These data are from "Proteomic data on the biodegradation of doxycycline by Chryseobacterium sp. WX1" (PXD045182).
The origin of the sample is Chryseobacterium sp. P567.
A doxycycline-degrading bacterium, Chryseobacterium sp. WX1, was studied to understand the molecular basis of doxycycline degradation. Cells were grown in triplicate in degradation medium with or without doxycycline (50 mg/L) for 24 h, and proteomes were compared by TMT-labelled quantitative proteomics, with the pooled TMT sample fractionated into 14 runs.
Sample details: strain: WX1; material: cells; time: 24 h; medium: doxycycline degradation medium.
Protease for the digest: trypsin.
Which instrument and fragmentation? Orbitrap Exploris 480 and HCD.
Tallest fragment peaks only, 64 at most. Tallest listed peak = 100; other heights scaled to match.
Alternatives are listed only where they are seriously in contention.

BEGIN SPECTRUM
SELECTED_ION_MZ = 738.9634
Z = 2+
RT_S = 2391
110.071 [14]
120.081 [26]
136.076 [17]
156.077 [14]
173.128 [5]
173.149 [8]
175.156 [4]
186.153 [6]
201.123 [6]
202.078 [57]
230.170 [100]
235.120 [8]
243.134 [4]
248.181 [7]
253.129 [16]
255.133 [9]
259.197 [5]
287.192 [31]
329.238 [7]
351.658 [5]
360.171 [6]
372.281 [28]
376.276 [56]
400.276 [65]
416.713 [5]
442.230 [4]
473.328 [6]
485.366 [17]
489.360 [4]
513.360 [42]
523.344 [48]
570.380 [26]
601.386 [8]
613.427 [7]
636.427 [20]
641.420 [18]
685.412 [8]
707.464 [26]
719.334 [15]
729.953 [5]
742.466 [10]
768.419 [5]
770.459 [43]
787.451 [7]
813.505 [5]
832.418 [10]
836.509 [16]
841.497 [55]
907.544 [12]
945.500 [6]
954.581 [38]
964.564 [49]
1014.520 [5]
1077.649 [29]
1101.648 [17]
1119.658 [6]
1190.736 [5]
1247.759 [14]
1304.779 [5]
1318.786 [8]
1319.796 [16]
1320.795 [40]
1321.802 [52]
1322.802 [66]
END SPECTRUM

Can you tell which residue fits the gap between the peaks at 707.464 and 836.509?
The gap is 129.045, which matches glutamate (E), residue mass 129.043.

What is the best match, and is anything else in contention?
[TMT6plex]-GLIGAEAIFK[TMT6plex] [99%]

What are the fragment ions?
{"120.081": "Imm-F", "230.170": "cleaved tag", "259.197": "a1", "287.192": "b1", "372.281": "a2", "376.276": "y1", "400.276": "b2", "485.366": "a3", "513.360": "b3", "523.344": "y2", "570.380": "b4", "613.427": "a5", "636.427": "y3", "641.420": "b5", "707.464": "y4", "729.953": "prec-H2O^2+", "742.466": "a6", "770.459": "b6", "813.505": "a7", "836.509": "y5", "841.497": "b7", "907.544": "y6", "954.581": "b8", "964.564": "y7", "1077.649": "y8", "1101.648": "b9", "1190.736": "y9"}

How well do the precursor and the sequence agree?
+0.3 ppm, based on a calculated m/z of 738.9631.